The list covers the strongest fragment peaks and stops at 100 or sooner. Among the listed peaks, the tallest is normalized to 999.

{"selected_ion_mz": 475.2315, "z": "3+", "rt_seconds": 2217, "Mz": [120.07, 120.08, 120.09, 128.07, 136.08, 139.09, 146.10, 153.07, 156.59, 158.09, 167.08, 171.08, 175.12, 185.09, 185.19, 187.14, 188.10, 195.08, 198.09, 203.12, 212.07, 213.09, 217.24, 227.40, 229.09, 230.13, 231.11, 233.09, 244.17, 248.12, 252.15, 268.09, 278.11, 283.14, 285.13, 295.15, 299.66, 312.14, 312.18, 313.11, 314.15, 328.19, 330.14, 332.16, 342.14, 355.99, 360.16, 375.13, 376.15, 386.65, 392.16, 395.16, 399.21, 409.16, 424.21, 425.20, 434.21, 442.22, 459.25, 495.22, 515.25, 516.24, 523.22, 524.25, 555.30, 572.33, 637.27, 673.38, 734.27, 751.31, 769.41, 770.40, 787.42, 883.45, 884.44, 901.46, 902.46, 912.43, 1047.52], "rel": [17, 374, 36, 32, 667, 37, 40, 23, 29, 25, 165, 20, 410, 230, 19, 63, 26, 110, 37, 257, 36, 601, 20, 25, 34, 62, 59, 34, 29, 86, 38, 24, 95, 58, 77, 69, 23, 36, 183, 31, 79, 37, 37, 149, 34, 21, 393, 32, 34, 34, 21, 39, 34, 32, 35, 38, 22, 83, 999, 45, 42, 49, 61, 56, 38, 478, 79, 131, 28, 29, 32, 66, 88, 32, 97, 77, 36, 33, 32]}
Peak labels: 175.12 is y1; 312.18 is y2; 156.59 is y2^2+; 459.25 is y3; 230.13 is y3^2+; 572.33 is y4; 673.38 is y5; 787.42 is y6; 901.46 is y7; 213.09 is b2; 360.16 is b3; 523.22 is b4; 637.27 is b5; 751.31 is b6; 158.09 is y1-NH3; 295.15 is y2-NH3; 442.22 is y3-NH3; 328.19 is y5-H2O^2+; 769.41 is y6-H2O; 770.40 is y6-NH3; 883.45 is y7-H2O; 884.44 is y7-NH3; 524.25 is y8-NH3^2+; 195.08 is b2-H2O; 342.14 is b3-H2O; 128.07 is a1; 185.09 is a2; 332.16 is a3; 495.22 is a4; 229.09 is internal NN; 278.11 is internal YN; 285.13 is internal FH; 330.14 is internal NNT; 392.16 is internal YNN; 120.08 is Imm-F; 136.08 is Imm-Y
Ranking: {"(+26.02)-EGFYNNTIFHR": "90%"}
Modifications: an acetaldehyde adduct on the N-terminus; Precursor error: +3.2 ppm; Explained intensity: 76%; Bond coverage: 9 of 10; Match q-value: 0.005; Source protein: Peptidyl-prolyl cis-trans isomerase B (ppiB, P23869); Protein positions: 33-43; Species: Escherichia coli; Observed mass: 1422.673 Da; Order not shown by the fragments: E1-G2

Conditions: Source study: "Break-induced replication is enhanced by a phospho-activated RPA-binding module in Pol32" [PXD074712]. Species listed for the study: Escherichia coli and Saccharomyces cerevisiae. The sample: material: recombinant Trx-Pol32 RBM (aa 248-264) fusion protein expressed in E. coli; treatment: in vitro kinase reaction with TAP-tagged Cdc7. Protein digestion was performed with trypsin. MS/MS on Orbitrap Exploris 480, fragmentation by HCD.